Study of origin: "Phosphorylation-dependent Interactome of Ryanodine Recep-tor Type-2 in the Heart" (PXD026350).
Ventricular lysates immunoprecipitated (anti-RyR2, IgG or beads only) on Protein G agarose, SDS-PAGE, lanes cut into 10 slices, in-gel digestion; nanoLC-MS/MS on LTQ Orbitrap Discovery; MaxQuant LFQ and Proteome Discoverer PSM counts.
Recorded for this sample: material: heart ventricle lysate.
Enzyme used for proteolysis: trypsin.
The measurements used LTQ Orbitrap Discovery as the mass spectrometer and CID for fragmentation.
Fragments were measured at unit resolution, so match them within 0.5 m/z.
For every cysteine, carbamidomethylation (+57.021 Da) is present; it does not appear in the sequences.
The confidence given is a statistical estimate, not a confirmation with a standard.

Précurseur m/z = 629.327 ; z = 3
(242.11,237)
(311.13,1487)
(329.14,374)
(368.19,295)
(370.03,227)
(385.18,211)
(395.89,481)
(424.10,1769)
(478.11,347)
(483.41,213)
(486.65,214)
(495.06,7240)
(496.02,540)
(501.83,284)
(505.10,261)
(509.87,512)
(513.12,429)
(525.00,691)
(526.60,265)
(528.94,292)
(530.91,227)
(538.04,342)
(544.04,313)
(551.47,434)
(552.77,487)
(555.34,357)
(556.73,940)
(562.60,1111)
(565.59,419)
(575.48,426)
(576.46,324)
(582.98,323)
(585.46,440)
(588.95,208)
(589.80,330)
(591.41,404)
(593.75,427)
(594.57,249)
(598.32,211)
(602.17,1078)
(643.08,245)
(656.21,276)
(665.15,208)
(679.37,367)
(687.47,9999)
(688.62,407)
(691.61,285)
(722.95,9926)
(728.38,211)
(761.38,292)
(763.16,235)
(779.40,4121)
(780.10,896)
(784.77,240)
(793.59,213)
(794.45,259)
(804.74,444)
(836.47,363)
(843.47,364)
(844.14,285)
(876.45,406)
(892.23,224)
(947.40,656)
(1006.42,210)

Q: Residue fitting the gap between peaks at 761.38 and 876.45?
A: A gap of 115.07 fits aspartate (D), residue mass 115.03.

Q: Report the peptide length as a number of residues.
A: 19 residues in total.

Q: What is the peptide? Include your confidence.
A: EAQLALGNAAADATEAKNK - confident

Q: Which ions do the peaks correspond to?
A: {"761.38": "y7+", "876.45": "y8+", "947.40": "y9+", "509.87": "y10++", "602.17": "y12++", "687.47": "y14++", "722.95": "y15++", "779.40": "y16++", "843.47": "y17++", "562.60": "y17+++", "329.14": "b3+", "513.12": "b5+", "556.73": "y17-H2O+++", "311.13": "b3-H2O+", "424.10": "b4-H2O+", "495.06": "b5-H2O+", "496.02": "b5-H2O+ isotope"}

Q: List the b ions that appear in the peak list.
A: b3 and b5.

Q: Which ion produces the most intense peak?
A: It is y14++ at m/z 687.47: the last 14 residues (LGNAAADATEAKNK), charge 2+.